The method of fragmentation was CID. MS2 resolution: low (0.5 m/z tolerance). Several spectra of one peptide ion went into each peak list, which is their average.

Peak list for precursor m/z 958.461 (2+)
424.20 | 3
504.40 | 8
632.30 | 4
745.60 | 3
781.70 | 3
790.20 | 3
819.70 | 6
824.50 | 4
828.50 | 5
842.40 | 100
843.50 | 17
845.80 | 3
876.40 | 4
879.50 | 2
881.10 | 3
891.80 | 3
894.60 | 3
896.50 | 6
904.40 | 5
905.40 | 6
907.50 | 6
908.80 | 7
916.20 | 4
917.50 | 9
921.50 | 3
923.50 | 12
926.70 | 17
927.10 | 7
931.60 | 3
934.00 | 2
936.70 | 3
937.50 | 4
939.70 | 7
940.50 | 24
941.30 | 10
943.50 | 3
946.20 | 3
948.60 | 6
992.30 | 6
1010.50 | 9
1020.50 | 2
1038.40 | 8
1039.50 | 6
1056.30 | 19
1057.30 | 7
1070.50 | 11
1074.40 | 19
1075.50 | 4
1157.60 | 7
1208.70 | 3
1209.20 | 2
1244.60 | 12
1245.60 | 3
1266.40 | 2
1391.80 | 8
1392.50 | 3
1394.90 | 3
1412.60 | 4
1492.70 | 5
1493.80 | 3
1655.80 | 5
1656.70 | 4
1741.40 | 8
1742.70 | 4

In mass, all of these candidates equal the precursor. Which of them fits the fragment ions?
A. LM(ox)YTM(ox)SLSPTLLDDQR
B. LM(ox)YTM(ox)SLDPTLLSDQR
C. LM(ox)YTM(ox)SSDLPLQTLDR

Answer: C, LM(ox)YTM(ox)SSDLPLQTLDR. Totals of matched b and y ions: 9 for A, 8 for B and 15 for C.

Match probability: 99%
Peak annotations:
842.40,y7
1056.30,b9-H2O
1074.40,b9
843.50,y7 13C
1244.60,y11
1070.50,y9
504.40,y4
1157.60,y10
1057.30,b9-H2O 13C
1655.80,y14
1492.70,y13
632.30,y5
1656.70,y14 13C
1412.60,b12
824.50,y7-H2O
937.50,y8-H2O
1075.50,b9 13C
1245.60,y11 13C
1493.80,y13 13C
424.20,b3